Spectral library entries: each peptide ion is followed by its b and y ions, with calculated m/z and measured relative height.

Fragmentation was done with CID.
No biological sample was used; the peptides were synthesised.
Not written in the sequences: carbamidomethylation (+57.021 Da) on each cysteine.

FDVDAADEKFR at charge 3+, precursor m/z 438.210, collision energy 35
[263.103,150] [b2]
[290.166,40] [y4 2+]
[322.187,20] [y2]
[362.171,20] [b3]
[383.198,20] [y6 2+]
[418.717,140] [y7 2+]
[476.230,280] [y8 2+]
[525.764,1000] [y9 2+]
[579.325,10] [y4]
[583.278,400] [y10 2+]
[734.299,10] [b7]

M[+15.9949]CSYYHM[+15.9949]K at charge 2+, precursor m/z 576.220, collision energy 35
[294.148,200] [y2]
[308.073,340] [b2]
[379.171,20] [y5 2+]
[395.105,110] [b3]
[422.687,30] [y6 2+]
[429.649,70] [b6 2+]
[431.207,240] [y3]
[502.702,90] [y7 2+]
[503.167,140] [b7 2+]
[558.169,1000] [b4]
[594.270,220] [y4]
[721.232,70] [b5]
[757.334,270] [y5]
[844.366,710] [y6]
[858.291,280] [b6]
[1004.396,90] [y7]
[1005.326,140] [b7]

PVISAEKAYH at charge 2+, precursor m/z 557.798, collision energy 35
[197.128,286] [b2]
[310.213,143] [b3]
[390.177,143] [y3]
[459.738,857] [y8 2+]
[509.272,286] [y9 2+]
[518.272,143] [y4]
[647.315,286] [y5]
[718.352,286] [y6]
[805.384,857] [y7]
[918.468,1000] [y8]
[959.520,571] [b9]

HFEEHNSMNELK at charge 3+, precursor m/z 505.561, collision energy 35
[147.113,20] [y1]
[260.197,260] [y2]
[272.114,10] [b4 2+]
[285.135,80] [b2]
[340.643,250] [b5 2+]
[389.239,20] [y3]
[397.664,230] [b6 2+]
[414.177,70] [b3]
[418.203,40] [y7 2+]
[441.180,130] [b7 2+]
[486.732,60] [y8 2+]
[543.220,170] [b4]
[551.253,90] [y9 2+]
[563.722,120] [b9 2+]
[615.775,80] [y10 2+]
[628.243,1000] [b10 2+]
[634.323,100] [y5]
[680.279,110] [b5]
[684.786,150] [b11 2+]
[689.309,300] [y11 2+]
[721.355,200] [y6]
[794.322,10] [b6]
[835.398,150] [y7]
[881.354,10] [b7]
[1012.394,20] [b8]

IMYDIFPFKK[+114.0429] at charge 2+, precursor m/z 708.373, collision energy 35
[245.132,60] [b2]
[261.156,40] [y1]
[389.251,50] [y2]
[390.724,10] [y5 2+]
[408.195,30] [b3]
[447.266,80] [y6 2+]
[504.779,60] [y7 2+]
[523.222,230] [b4]
[536.319,90] [y3]
[578.299,40] [b9 2+]
[586.311,440] [y8 2+]
[633.372,1000] [y4]
[636.306,240] [b5]
[651.831,460] [y9 2+]
[780.440,820] [y5]
[783.375,260] [b6]
[880.427,30] [b7]
[893.524,190] [y6]
[1008.551,230] [y7]
[1027.496,30] [b8]
[1155.591,50] [b9]
[1171.615,310] [y8]
[1302.655,20] [y9]

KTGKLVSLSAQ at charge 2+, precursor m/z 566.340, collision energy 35
[218.114,188] [y2]
[230.150,42] [b2]
[264.679,21] [b5 2+]
[287.171,31] [b3]
[305.146,208] [y3]
[314.213,42] [b6 2+]
[357.729,10] [b7 2+]
[415.266,188] [b4]
[418.230,104] [y4]
[423.258,21] [y8 2+]
[451.769,83] [y9 2+]
[457.787,156] [b9 2+]
[493.306,240] [b10 2+]
[502.293,177] [y10 2+]
[505.262,479] [y5]
[528.350,219] [b5]
[604.330,115] [y6]
[627.419,708] [b6]
[714.451,156] [b7]
[717.414,104] [y7]
[827.535,521] [b8]
[845.509,42] [y8]
[902.531,188] [y9]
[914.567,323] [b9]
[985.604,1000] [b10]
[1003.578,583] [y10]

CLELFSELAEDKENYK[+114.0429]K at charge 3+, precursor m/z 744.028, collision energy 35
[274.122,100] [b2]
[389.251,20] [y2]
[403.165,200] [b3]
[462.251,50] [y6 2+]
[516.249,70] [b4]
[519.764,50] [y7 2+]
[552.314,20] [y3]
[584.286,40] [y8 2+]
[619.804,80] [y9 2+]
[663.317,40] [b5]
[666.357,40] [y4]
[676.346,90] [y10 2+]
[718.342,30] [b12 2+]
[784.384,510] [y12 2+]
[795.400,40] [y5]
[839.885,10] [b14 2+]
[857.918,610] [y13 2+]
[879.392,20] [b7]
[914.460,370] [y14 2+]
[921.417,30] [b15 2+]
[923.495,40] [y6]
[978.981,1000] [y15 2+]
[992.476,20] [b8]
[1035.523,60] [y16 2+]
[1038.521,20] [y7]
[1042.486,40] [b16 2+]
[1063.513,10] [b9]
[1167.564,10] [y8]